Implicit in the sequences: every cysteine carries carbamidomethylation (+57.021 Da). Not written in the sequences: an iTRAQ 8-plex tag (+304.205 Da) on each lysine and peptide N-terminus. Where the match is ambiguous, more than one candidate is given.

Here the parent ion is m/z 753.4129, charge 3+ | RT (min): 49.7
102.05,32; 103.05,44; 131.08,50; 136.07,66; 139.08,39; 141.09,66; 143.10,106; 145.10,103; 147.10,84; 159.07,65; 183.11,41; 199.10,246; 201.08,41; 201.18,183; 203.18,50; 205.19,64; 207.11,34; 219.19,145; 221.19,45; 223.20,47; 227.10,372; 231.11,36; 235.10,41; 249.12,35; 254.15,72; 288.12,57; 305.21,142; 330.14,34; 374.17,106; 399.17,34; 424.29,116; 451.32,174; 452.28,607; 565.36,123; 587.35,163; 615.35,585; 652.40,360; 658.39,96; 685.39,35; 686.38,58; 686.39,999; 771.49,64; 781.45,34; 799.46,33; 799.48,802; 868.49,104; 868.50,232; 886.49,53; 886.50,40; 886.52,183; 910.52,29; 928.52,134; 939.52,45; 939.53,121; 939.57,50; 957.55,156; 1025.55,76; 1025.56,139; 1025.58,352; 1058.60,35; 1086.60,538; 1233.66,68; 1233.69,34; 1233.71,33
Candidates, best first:
* FYAISAEFPEFSNK, near certain, 99%
Mods: only the fixed ones
Error: +12.8 ppm
Matched intensity: 40%
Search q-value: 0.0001
Neutral mass: 2257.217 Da
Residues whose order the peaks leave open: E10-F11
Matched peaks: 374.17 -> EFP internal, 424.29 -> a1, 451.32 -> y1, 452.28 -> b1, 565.36 -> y2, 587.35 -> a2, 615.35 -> b2, 652.40 -> y3, 658.39 -> a3, 686.38 -> b3, 781.45 -> b4-H2O, 799.46 -> b4, 868.49 -> b5-H2O, 886.49 -> b5, 928.52 -> y5, 939.52 -> b6-H2O, 957.55 -> b6, 1025.56 -> y6, 1086.60 -> b7, 1233.66 -> b8

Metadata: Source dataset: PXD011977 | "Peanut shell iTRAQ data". The sample comes from Arachis hypogaea. Proteins were digested with trypsin. Data were collected on TripleTOF 5600.